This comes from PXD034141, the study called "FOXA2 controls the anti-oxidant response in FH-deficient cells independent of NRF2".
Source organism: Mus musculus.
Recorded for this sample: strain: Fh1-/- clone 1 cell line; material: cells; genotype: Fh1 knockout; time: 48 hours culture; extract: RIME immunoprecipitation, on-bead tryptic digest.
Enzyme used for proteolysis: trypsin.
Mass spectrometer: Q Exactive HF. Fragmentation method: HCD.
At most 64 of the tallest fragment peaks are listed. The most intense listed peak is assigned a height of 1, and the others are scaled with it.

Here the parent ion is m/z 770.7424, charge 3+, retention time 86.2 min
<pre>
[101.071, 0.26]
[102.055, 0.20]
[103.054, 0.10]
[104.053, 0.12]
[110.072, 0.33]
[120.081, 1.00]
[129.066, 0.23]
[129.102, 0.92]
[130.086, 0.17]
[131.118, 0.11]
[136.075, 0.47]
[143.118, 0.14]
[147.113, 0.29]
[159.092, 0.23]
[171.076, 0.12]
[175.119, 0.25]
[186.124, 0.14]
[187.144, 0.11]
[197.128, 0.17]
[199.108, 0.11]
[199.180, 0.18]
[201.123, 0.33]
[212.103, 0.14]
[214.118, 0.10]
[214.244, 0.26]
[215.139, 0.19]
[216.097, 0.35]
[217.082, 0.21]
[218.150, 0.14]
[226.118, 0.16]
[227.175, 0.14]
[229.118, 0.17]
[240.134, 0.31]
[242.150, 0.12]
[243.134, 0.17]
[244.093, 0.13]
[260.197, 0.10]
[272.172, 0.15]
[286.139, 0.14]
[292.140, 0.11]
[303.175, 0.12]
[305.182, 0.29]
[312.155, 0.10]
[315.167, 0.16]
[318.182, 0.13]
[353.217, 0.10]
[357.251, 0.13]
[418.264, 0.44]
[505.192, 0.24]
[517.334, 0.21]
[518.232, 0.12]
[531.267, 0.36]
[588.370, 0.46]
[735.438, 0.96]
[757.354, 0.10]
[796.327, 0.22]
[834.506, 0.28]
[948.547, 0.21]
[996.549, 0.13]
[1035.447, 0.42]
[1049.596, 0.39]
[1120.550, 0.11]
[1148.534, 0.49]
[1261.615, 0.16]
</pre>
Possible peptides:
1. (pyro)-QKPGHPEYDILTNVFAVLSAK (prob. 0.99)
Calculated monoisotopic mass: 2309.2056 Da
Error: -0.1 ppm
Species: Mus musculus
Observed mass: 2309.205 Da
Residues whose order the peaks leave open: Q1-K2, P3-H5, P6-E7, Y8-D9
Fragment annotation: 101.071 imm. Q | 102.055 imm. E | 110.072 imm. H | 120.081 imm. F | 129.102 y1-H2O | 130.086 y1-NH3 | 136.075 imm. Y | 147.113 y1 | 186.124 int(NV-CO) | 187.144 int(LT-CO) | 197.128 int(LT-H2O) | 199.180 int(IL-CO) | 201.123 y2-NH3 | 214.118 int(NV) | 215.139 int(LT) | 216.097 int(TN) | 218.150 y2 | 227.175 int(IL) | 229.118 int(DI) | 240.134 b2 | 292.140 int(PGH) | 305.182 y3 | 315.167 int(TNV) | 318.182 int(VFA) | 418.264 y4 | 505.192 int(PEYD) | 517.334 y5 | 518.232 b9²⁺ | 531.267 b5 | 588.370 y6 | 735.438 y7 | 757.354 b7 | 834.506 y8 | 948.547 y9 | 1035.447 b9 | 1049.596 y10 | 1148.534 b10 | 1261.615 b11